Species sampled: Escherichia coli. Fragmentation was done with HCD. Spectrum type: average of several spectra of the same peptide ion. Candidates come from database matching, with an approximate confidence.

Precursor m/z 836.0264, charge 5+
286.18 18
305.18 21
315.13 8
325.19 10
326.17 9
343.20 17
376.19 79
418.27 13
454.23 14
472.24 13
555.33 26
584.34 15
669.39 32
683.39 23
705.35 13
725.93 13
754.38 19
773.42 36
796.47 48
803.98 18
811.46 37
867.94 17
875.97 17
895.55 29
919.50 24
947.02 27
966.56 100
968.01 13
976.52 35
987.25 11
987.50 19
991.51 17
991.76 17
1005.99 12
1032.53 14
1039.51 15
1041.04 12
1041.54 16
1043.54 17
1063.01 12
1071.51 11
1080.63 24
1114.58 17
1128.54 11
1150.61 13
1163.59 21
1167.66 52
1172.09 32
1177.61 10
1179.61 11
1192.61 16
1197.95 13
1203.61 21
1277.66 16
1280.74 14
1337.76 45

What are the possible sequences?
- TIAGEIGSSTMPHKVNPIDFENSEGNLGLSNAVLQHLASK, firm

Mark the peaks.
305.18  y3
418.27  y4
555.33  y5
683.39  y6
796.47  y7
1080.63  y10
1167.66  y11
584.34  y11++
1280.74  y12
1337.76  y13
669.39  y13++
725.93  y14++
811.46  y16++
919.50  y18++
976.52  y19++
1041.04  y20++
1114.58  y21++
1172.09  y22++
1043.54  y29+++
1197.95  y34+++
286.18  b3
343.20  b4
472.24  b5
968.01  y19-NH3++
1032.53  y20-NH3++
1163.59  y22-NH3++
325.19  b4-H2O
454.23  b5-H2O
326.17  PID internal
376.19  IDF internal
1041.54  y20++ isotope

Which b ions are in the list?
b3, b4 and b5.

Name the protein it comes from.
Adenylosuccinate lyase (purB, P0AB89), residues 288 to 327.

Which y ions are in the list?
y3, y4, y5, y6, y7, y10, y11, y12, y13, y14, y16, y18, y19, y20, y21, y22, y29 and y34.

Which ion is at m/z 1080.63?
You are looking at y10 at m/z 1080.63, which corresponds to the last 10 residues (NAVLQHLASK), charge 1+.